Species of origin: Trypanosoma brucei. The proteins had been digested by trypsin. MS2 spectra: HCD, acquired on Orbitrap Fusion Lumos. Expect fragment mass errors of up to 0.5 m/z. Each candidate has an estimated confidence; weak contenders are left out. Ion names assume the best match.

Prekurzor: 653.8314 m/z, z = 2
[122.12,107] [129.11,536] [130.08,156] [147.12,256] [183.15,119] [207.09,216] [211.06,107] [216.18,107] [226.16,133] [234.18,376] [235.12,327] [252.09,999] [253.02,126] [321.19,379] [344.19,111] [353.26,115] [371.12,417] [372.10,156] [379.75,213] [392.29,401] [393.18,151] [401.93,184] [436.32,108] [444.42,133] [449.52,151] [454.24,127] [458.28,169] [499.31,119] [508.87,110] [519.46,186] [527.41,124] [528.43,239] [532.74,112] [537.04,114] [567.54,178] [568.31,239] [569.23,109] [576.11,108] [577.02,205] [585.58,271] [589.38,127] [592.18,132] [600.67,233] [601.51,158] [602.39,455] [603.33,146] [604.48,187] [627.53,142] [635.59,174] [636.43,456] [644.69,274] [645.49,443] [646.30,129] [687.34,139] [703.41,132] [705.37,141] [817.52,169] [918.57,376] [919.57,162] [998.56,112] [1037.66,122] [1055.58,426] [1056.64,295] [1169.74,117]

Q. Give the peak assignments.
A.
129.11: y1-H2O
147.12: y1
216.18: y2-H2O
234.18: y2
252.09: b2
321.19: y3
371.12: b3-H2O
392.29: y4
393.18: y4+i
528.43: y10²⁺ or b10-H2O²⁺
585.58: y11²⁺
602.39: y6
603.33: y6+i
687.34: b6-H2O
703.41: y7
705.37: b6
817.52: y8
918.57: y9
919.57: y9+i
1055.58: y10
1056.64: y10+i
1169.74: y11

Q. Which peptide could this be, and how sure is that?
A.
- HNHTNTPLASSK, very strong, 99%

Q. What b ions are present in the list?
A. b2 and b6.

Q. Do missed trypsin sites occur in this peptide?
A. No missed sites.

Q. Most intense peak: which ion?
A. That's b2 at m/z 252.09, in other words the first 2 residues (HN), charge 1+.

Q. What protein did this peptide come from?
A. Calpain-like cysteine peptidase, putative (Tb11.01.6870, Q381R3), residues 217 to 228.